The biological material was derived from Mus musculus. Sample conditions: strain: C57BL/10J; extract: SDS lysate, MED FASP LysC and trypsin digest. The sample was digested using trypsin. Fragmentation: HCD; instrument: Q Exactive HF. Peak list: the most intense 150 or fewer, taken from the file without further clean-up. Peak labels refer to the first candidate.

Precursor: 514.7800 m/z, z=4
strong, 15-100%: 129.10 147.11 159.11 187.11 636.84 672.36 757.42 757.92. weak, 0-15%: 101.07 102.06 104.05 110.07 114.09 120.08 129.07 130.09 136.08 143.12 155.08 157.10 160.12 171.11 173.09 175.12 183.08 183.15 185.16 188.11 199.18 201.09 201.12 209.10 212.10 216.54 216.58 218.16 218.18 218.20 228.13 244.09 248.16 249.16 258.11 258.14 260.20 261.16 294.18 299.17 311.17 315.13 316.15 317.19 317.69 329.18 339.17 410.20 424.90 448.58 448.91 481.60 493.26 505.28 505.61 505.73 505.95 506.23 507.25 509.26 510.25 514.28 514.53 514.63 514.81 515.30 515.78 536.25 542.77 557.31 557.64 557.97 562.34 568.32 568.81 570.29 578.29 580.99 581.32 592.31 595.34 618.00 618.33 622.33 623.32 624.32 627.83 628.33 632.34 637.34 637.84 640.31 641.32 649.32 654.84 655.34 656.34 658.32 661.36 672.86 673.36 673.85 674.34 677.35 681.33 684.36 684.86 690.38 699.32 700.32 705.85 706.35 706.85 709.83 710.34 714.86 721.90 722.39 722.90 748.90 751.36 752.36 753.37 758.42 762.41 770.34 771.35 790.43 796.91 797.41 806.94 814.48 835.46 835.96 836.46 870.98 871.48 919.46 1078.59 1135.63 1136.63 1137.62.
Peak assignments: 147.11 = y1 | 260.20 = y2 | 1078.59 = y9 | 1135.63 = y10 | 568.32 = y10++ | 636.84 = y11++ | 424.90 = y11+++ | 672.36 = y12++ | 448.58 = y12+++ | 721.90 = y13++ | 481.60 = y13+++ | 757.42 = y14++ | 505.28 = y14+++ | 835.46 = y16++ | 557.31 = y16+++ | 870.98 = y17++ | 580.99 = y17+++ | 187.11 = b2 | 316.15 = b3 | 129.10 = y1-H2O | 130.09 = y1-NH3 | 748.90 = y14-NH3++ | 159.11 = a2 | 129.07 = int AG | 143.12 = int VA-CO | 157.10 = int GV | 171.11 = int VA | 173.09 = int EA-CO | 183.08 = int EA-H2O | 201.09 = int EA | 209.10 = int AH | 228.13 = int QV | 258.11 = int EAG | 299.17 = int AGVA | 101.07 = Imm-Q | 102.06 = Imm-E | 110.07 = Imm-H | 136.08 = Imm-Y | 160.12 = a2 13C | 188.11 = b2 13C | 448.91 = y12+++ 13C | 505.61 = y14+++ 13C | 505.95 = y14+++ 13C2 | 557.64 = y16+++ 13C | 557.97 = y16+++ 13C2 | 568.81 = y10++ 13C | 581.32 = y17+++ 13C | 637.34 = y11++ 13C | 637.84 = y11++ 13C2 | 672.86 = y12++ 13C | 673.36 = y12++ 13C2 | 722.39 = y13++ 13C | 722.90 = y13++ 13C2 | 757.92 = y14++ 13C | 758.42 = y14++ 13C2 | 835.96 = y16++ 13C | 836.46 = y16++ 13C2 | 871.48 = y17++ 13C | 1136.63 = y10 13C
Proposed peptide: SVEAGVAVAHGTYGNRQVLK [confident]
Modified residues: none | Chemical formula: C89H146N28O28 | Theoretical neutral mass: 2055.0861 Da | Mass error: +2.3 ppm | Backbone bonds with an ion: 11 of 19 | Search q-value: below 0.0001 | From protein: D-aminoacyl-tRNA deacylase 2 (Dtd2, Q8BHA3) | Residues: 136-155 | Protein's organism: Mus musculus | Precursor neutral mass: 2055.091 Da | Order taken from the database: S1-V2, G5-V6, T12-V18